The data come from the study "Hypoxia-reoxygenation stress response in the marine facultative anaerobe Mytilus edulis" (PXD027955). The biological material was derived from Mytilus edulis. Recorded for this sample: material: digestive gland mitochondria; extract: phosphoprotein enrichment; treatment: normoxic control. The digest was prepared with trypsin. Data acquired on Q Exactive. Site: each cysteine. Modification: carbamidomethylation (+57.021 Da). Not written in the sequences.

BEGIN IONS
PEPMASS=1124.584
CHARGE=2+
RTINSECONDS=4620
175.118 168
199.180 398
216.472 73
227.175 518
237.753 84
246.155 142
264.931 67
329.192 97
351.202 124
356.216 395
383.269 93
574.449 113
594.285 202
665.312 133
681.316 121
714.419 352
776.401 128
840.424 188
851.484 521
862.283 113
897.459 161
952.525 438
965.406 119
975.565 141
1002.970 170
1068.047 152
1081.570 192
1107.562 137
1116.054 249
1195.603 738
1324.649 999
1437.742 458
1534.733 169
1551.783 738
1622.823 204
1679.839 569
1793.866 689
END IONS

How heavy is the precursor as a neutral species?
Mass (neutral) 2247.153 Da, computed as (m/z − 1.00728) × 2.

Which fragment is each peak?
y1 +R 175.118
y2 +A 246.155
y6 714.419
y7 +H 851.484
y8 +T 952.525
y9 +E 1081.570
y10 +N 1195.603
y11 +E 1324.649
y12 +I 1437.742
y13 +N 1551.783
y13^2+ 776.401
y14 +A 1622.823
y15 +G 1679.839
y15^2+ 840.424
y16 +N 1793.866
y16^2+ 897.459
y19^2+ +LEV 1068.047
b2 +IL 227.175
b3 +E 356.216
b14 1534.733
a2 199.180
precursor-NH3^2+ 1116.054

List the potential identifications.
ILEVNGANIENETHQQVIAR
Reliability: secure, 99%

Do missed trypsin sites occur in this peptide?
Missed sites: 0.

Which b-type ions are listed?
b2, b3 and b14.

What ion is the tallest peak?
m/z 1324.649 is y11: the last 11 residues (ENETHQQVIAR), charge 1+.

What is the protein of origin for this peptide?
SLC9A3R1 (MEDL_3036, A0A8S3PUB7), residues 244 to 263.